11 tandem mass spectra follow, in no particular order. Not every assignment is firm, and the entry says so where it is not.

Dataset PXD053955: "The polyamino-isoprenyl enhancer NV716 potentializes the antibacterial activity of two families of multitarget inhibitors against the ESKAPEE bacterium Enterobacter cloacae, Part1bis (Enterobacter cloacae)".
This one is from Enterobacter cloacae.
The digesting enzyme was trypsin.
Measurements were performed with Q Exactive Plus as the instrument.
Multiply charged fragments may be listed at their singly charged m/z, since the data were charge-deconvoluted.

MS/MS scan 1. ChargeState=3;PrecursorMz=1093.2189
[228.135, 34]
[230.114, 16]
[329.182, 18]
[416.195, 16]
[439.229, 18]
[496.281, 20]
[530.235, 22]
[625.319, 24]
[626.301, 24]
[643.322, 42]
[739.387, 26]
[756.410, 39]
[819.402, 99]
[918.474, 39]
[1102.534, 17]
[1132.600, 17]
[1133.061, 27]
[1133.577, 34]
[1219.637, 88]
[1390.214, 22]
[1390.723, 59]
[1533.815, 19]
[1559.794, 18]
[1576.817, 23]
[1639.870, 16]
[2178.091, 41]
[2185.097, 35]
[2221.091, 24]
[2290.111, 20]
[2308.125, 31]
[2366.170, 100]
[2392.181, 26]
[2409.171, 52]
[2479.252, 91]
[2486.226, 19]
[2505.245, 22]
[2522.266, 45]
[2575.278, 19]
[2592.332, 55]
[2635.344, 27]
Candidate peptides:
#1 INTQWLLTSGTTEANAWKSTLVGH(cam)DTFTK [very weak, 25%]
#2 INTQWLLTSGTTEANAWK(cam)STLVGHDTFTK [very weak, 5%]
#3 INTQWLLTSGTTEANAWKSTLVGHD(cam)TFTK [very weak, 5%]
Localization is not certain.
Labelled peaks, assuming the first: 1390.723 is y12 | 2409.171 is y22 | 2522.266 is y23 | 643.322 is b5 | 756.410 is b6 | 228.135 is b2 | 2308.125 is y21 | 2635.344 is y24 | 2392.181 is y22-NH3 | 739.387 is b6-NH3 | 626.301 is b5-NH3 | 625.319 is b5-H2O | 2221.091 is y20 | 1576.817 is y13 | 530.235 is internal NTQW | 2505.245 is y23-NH3 | 2290.111 is y21-H2O | 496.281 is y4 | 329.182 is b3 | 1559.794 is y13-NH3 | 439.229 is b4-H2O | 230.114 is internal TQ | 416.195 is internal TQW

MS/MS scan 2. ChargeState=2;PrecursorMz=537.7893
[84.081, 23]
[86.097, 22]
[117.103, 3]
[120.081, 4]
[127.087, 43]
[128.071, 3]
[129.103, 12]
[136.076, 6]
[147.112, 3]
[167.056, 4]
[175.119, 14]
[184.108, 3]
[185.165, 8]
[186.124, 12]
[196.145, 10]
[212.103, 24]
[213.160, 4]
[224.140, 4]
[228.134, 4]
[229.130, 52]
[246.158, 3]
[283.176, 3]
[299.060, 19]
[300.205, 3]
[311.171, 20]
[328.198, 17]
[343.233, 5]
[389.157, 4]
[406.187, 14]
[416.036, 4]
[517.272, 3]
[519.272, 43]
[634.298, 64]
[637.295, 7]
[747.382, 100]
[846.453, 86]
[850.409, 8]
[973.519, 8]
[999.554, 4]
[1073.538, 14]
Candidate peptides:
#1 GK(carb)VLDIC(cam)AR [strong, 85%]
Error: -1.0 ppm | Explained intensity: 70% | Protein: Serine hydroxymethyltransferase (glyA, A0ABD0BPN9) | Position in protein: 404-412
Labelled peaks: 747.382 is y6 | 846.453 is y7 | 634.298 is y5 | 229.130 is b2 | 519.272 is y4 | 212.103 is b2-NH3 | 86.097 is L/I immonium | 311.171 is b3-NH3 | 328.198 is b3 | 406.187 is y3 | 175.119 is y1 | 185.165 is internal VL-CO | 213.160 is internal VL | 389.157 is y3-NH3 | 246.158 is y2 | 300.205 is a3

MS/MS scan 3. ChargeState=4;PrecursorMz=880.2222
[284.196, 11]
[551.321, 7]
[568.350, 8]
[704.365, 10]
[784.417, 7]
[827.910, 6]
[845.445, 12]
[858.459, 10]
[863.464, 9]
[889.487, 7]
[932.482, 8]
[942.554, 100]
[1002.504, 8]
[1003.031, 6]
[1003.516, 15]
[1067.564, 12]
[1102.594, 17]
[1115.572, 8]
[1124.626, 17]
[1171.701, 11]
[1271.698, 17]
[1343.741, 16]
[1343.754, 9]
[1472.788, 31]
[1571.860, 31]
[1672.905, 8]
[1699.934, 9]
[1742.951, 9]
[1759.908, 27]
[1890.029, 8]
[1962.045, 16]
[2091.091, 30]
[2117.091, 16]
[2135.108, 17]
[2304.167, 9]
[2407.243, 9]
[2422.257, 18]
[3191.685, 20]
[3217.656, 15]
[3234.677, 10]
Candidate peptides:
#1 VAIANVLKEEGFIEDFK(carb)VEGDTKPELELTLK [weak, 40%]
Labelled peaks: 942.554 is y8 | 1571.860 is y14 | 1472.788 is y13 | 1271.698 is b12 | 1124.626 is b11 | 2117.091 is y18-NH3 | 1343.741 is y12 | 3217.656 is y28-NH3 | 1067.564 is y18++ | 1171.701 is y10 | 284.196 is b3 | 3234.677 is y28 | 1742.951 is y15 | 863.464 is y15-NH3++ | 1115.572 is y19-NH3++ | 568.350 is b6 | 1890.029 is y16 | 551.321 is b6-NH3 | 1003.031 is y17++

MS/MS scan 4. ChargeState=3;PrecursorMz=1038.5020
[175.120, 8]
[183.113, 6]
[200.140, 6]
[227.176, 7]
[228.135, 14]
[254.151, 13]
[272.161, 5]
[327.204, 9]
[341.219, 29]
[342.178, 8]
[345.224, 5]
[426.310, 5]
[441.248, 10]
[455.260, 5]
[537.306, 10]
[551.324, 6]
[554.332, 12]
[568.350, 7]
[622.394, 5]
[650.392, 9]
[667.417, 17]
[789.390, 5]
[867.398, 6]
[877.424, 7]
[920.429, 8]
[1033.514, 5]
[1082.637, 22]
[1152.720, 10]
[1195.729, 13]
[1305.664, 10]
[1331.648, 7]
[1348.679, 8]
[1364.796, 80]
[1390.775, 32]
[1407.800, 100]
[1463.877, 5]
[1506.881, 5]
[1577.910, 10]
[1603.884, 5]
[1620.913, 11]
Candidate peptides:
#1 VTAIPSDFVTVASTESC(cam)PFAIMANEEK(carb)R [very weak, 25%]
Labelled peaks: 254.151 is b3-H2O | 1348.679 is y11 | 175.120 is y1 | 920.429 is y7 | 1331.648 is y11-NH3 | 183.113 is b2-H2O | 551.324 is b6-H2O | 1033.514 is y8 | 272.161 is b3 | 789.390 is y6

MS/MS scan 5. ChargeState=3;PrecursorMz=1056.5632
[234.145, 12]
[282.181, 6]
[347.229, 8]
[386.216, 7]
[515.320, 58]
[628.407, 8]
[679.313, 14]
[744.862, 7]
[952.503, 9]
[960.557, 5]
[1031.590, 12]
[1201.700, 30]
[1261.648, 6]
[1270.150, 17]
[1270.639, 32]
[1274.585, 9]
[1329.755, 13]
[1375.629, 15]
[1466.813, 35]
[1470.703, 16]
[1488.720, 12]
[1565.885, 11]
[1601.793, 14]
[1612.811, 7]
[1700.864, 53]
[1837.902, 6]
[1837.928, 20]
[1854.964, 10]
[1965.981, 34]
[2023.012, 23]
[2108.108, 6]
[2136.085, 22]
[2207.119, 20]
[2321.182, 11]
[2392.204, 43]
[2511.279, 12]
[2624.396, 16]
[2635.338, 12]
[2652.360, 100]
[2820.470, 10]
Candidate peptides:
#1 TQRPSTC(cam)NTVETLLVHQGIANAFLPALSK with an M+1 precursor [very strong, 99%]
Explained intensity: 87% | Protein: Gamma-glutamyl phosphate reductase (proA, A0A7H8UBT8) | Position in protein: 247-275
Labelled peaks: 2652.360 is b24 | 515.320 is y5 | 1700.864 is b15 | 2392.204 is b22 | 1466.813 is y14 | 1965.981 is b17 | 1201.700 is y12 | 2023.012 is b18 | 2136.085 is b19 | 1837.928 is b16 | 2207.119 is b20 | 1270.150 is b23++ | 1470.703 is b13-H2O | 1375.629 is b12 | 679.313 is b12-H2O++ | 1601.793 is b14 | 1329.755 is y13 | 1031.590 is y10 | 1488.720 is b13 | 234.145 is y2 | 2635.338 is b24-NH3 | 1565.885 is y15 | 2321.182 is b21 | 2820.470 is b26 | 1274.585 is b11 | 628.407 is y6 | 347.229 is y3 | 386.216 is b3 | 744.862 is b13++ | 2108.108 is a19 | 282.181 is internal LPA | 960.557 is y9

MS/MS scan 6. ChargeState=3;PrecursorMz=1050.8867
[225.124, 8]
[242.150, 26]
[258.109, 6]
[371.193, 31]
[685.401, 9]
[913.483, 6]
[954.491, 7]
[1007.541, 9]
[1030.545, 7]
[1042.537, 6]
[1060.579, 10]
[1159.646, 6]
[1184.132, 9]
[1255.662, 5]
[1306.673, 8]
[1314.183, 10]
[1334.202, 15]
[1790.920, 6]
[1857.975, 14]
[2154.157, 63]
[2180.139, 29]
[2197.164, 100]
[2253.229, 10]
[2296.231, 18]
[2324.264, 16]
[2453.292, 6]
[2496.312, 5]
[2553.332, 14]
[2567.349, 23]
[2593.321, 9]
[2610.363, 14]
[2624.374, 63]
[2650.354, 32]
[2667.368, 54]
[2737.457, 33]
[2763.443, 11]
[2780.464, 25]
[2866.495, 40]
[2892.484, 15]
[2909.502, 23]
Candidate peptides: none found

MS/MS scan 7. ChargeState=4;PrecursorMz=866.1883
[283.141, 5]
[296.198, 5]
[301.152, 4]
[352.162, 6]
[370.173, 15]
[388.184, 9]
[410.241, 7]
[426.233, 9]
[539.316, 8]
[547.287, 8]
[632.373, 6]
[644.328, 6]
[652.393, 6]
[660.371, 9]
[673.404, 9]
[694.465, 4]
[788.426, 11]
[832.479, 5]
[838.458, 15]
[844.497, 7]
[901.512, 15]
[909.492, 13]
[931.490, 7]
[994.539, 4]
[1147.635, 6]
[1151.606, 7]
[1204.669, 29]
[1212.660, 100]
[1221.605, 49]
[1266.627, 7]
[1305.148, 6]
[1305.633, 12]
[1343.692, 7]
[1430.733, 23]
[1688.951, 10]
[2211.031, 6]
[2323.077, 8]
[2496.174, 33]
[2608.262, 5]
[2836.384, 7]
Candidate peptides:
#1 SINPTINIIGVQS(fo)ENVHGMAASYQAGEIINHR [very weak, 25%]
Labelled peaks: 2496.174 is y23 | 838.458 is y7 | 909.492 is y8 | 539.316 is y4 | 2323.077 is y21-NH3 | 2836.384 is y26 | 1305.148 is y24++ | 652.393 is y5 | 644.328 is y11++

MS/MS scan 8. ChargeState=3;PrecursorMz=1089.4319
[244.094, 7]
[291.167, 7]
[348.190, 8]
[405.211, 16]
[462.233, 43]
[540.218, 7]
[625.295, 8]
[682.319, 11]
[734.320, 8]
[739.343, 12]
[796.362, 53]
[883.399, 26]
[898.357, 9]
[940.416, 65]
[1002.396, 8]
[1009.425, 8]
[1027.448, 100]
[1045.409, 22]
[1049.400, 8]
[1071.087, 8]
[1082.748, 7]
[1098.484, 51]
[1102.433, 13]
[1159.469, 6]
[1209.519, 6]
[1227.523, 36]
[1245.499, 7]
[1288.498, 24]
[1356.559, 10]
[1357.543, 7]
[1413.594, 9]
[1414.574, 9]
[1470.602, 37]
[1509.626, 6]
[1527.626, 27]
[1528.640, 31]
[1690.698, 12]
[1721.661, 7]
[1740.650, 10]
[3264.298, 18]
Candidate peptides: none found

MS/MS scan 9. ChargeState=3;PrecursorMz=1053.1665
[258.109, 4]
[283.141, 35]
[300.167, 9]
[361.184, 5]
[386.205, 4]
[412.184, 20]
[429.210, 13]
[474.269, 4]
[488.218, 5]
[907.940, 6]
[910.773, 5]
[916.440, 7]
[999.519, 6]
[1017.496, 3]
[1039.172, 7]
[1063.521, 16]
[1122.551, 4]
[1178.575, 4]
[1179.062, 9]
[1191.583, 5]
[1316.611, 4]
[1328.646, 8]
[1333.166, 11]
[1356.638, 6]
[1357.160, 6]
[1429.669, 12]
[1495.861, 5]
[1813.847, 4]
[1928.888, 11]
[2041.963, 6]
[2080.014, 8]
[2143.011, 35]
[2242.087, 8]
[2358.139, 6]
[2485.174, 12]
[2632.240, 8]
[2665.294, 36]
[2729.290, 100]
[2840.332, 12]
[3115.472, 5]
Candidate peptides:
#1 K(carb)QEPFENVTLDVEEQHQGSVM(ox)QALGER [moderate, 65%]
#2 (carb)-KQEPFENVTLDVEEQHQGSVM(ox)QALGER [very weak, 25%]
Localization is not certain.
Labelled peaks, assuming the first: 2729.290 is y24 | 2665.294 is y24-CH4SO | 2143.011 is y19 | 283.141 is b2-NH3 | 412.184 is b3-NH3 | 1063.521 is y10 | 429.210 is b3 | 2840.332 is y25-H2O | 1429.669 is y25++ | 1928.888 is y17 | 300.167 is b2 | 1328.646 is y12 | 2242.087 is y20 | 2632.240 is y23 | 999.519 is y10-CH4SO | 1356.638 is y24-NH3++ | 2041.963 is y18 | 361.184 is y3 | 1191.583 is y11 | 488.218 is internal PFEN | 1178.575 is y21++ | 1813.847 is y16 | 1316.611 is y23++ | 258.109 is internal QE | 474.269 is y4

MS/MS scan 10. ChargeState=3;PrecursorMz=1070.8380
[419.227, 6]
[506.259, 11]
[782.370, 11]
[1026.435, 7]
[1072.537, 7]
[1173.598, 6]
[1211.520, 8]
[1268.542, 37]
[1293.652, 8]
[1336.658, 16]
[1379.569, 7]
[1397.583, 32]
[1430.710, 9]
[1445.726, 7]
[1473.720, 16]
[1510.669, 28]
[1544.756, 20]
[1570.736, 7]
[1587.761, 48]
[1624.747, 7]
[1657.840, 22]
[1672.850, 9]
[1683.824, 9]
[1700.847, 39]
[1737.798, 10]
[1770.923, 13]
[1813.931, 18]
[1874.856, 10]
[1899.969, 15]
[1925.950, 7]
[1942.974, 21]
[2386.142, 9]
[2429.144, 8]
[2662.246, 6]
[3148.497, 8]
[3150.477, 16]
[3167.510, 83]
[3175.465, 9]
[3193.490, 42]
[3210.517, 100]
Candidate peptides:
#1 MRLEK(carb)EIETYHNLLEGGQEDFESSGAGK [very weak, 35%]
Labelled peaks: 3210.517 is prec | 1587.761 is b12 | 1700.847 is b13 | 1268.542 is y13 | 1397.583 is y14 | 1510.669 is y15 | 1942.974 is b15 | 1813.931 is b14 | 1473.720 is b11 | 1336.658 is b10 | 506.259 is y6 | 782.370 is y8 | 1874.856 is y18 | 1737.798 is y17 | 1672.850 is a13 | 1683.824 is b13-NH3 | 2429.144 is b20 | 1211.520 is y12 | 1570.736 is b12-NH3 | 1925.950 is b15-NH3 | 1445.726 is a11 | 1026.435 is y10 | 1379.569 is y14-H2O | 1173.598 is b9 | 419.227 is y5

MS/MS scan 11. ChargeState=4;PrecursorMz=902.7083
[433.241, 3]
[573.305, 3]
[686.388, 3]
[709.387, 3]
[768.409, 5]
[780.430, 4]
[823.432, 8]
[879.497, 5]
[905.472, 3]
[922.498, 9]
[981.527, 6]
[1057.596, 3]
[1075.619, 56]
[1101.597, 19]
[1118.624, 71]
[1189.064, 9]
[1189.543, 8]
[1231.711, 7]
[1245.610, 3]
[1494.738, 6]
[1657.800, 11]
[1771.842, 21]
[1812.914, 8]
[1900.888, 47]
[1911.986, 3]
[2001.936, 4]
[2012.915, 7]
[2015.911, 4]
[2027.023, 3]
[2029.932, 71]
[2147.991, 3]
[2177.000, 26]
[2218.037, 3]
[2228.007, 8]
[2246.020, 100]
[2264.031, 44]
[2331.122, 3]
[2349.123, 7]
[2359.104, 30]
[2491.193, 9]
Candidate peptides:
#1 VMVTSHLGRPTEGEYNEEFSLLPVVNYLK(carb)DK [strong, 90%]
Error: +0.3 ppm | Explained intensity: 81% | Protein: Phosphoglycerate kinase (pgk, A0A6S5JWX2) | Position in protein: 54-84
Labelled peaks: 2246.020 is b20-H2O | 2029.932 is b18 | 1118.624 is y9 | 1900.888 is b17 | 2264.031 is b20 | 2359.104 is b21-H2O | 2177.000 is b19 | 1771.842 is b16 | 1101.597 is y9-NH3 | 1657.800 is b15 | 922.498 is y7 | 1189.064 is b21++ | 823.432 is y6 | 2012.915 is b18-NH3 | 1231.711 is y10 | 981.527 is b9 | 1494.738 is b14 | 768.409 is b7 | 2001.936 is a18 | 433.241 is y3 | 686.388 is internal PVVNYL | 905.472 is y7-NH3 | 1245.610 is b22++ | 573.305 is internal PVVNY | 709.387 is y5